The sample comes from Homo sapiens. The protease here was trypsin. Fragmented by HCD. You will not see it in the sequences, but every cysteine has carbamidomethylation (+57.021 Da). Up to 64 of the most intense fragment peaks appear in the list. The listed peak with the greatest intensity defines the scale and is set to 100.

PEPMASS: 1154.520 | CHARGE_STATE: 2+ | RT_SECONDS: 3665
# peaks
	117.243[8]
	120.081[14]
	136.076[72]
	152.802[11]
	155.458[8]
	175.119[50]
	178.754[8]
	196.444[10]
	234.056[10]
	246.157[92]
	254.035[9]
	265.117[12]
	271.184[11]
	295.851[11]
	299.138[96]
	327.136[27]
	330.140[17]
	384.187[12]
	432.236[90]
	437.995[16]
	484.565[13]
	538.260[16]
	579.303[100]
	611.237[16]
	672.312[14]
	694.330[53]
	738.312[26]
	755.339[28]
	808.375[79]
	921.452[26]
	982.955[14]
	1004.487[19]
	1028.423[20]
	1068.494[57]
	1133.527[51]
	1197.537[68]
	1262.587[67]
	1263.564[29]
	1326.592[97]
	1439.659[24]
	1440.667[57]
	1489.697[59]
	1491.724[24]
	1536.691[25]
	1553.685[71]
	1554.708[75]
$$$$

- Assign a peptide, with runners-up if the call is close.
  - YYTGGNVNLEEM[Oxidation]LNDFWAR | 0.99

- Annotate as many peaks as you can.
  immonium F 120.081, immonium Y 136.076, y1+ 175.119, y2+ 246.157, int(YT) 265.117, a2+ 299.138, b2+ 327.136, int(TGGN) 330.140, y3+ 432.236, y4+ 579.303, y5+ 694.330, b7-NH3+ 738.312, b7+ 755.339, y6+ 808.375, y7+ 921.452, y17-NH3++ 982.955, y8+ 1068.494, y9+ 1197.537, y10-CH4SO+ 1262.587, y10+ 1326.592, y11+ 1439.659, y12-NH3+ 1536.691, y12+ 1553.685

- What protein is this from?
  Glypican-6 (GPC6, Q9Y625), residues 149 to 167.

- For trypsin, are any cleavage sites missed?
  No site was missed.

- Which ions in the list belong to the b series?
  b2 and b7.